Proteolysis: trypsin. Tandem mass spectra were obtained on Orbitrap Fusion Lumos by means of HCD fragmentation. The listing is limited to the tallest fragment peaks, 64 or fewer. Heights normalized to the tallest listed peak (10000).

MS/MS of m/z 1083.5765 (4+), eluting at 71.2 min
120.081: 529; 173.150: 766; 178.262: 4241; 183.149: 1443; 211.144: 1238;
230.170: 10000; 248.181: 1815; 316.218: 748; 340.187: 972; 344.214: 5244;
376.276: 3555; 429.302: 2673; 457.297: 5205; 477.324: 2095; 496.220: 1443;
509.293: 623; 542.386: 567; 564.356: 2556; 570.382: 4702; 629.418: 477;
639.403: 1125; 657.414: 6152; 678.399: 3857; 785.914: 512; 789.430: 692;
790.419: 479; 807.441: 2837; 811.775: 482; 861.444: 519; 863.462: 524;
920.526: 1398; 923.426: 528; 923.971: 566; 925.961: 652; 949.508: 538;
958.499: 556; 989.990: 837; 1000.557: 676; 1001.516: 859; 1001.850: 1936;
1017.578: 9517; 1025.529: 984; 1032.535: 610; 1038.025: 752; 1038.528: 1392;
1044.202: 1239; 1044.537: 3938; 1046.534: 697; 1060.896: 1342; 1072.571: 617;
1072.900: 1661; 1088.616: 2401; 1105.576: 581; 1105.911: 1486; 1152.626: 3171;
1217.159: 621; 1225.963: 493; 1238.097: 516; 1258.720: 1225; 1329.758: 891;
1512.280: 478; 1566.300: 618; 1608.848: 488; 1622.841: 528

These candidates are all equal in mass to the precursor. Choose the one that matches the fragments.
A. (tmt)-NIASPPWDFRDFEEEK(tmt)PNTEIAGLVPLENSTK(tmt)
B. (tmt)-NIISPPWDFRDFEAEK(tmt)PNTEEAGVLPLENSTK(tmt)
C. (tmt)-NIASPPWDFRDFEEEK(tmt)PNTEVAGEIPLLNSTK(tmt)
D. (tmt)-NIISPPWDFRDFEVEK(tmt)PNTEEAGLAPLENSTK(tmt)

Best fit: D

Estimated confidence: 99%
Ion assignments:
| m/z | ion |
|---|---|
| 120.081 | imm(F) |
| 183.149 | PL-CO internal |
| 211.144 | PL internal |
| 230.170 | tag ion |
| 316.218 | a1+ |
| 340.187 | PLE internal |
| 344.214 | b1+ |
| 376.276 | y1+ |
| 429.302 | a2+ |
| 457.297 | b2+ |
| 477.324 | y2+ |
| 496.220 | PPWD internal |
| 509.293 | y7++ |
| 542.386 | a3+ |
| 564.356 | y3+ |
| 570.382 | b3+ |
| 629.418 | a4+ |
| 639.403 | b4-H2O+ |
| 657.414 | b4+ |
| 678.399 | y4+ |
| 785.914 | b11++ |
| 789.430 | y5-H2O+ |
| 790.419 | y5-NH3+ |
| 807.441 | y5+ |
| 920.526 | y6+ |
| 923.971 | b13++ |
| 958.499 | b20+++ |
| 1000.557 | y7-NH3+ |
| 1001.516 | b21+++ |
| 1001.850 | b21+++ isotope |
| 1017.578 | y7+ |
| 1038.025 | b15++ |
| 1038.528 | b15++ isotope |
| 1044.202 | b23+++ |
| 1044.537 | b23+++ isotope |
| 1088.616 | y8+ |
| 1105.576 | b25+++ |
| 1105.911 | b25+++ isotope |
| 1152.626 | b8+ |
| 1258.720 | y10+ |
| 1329.758 | y11+ |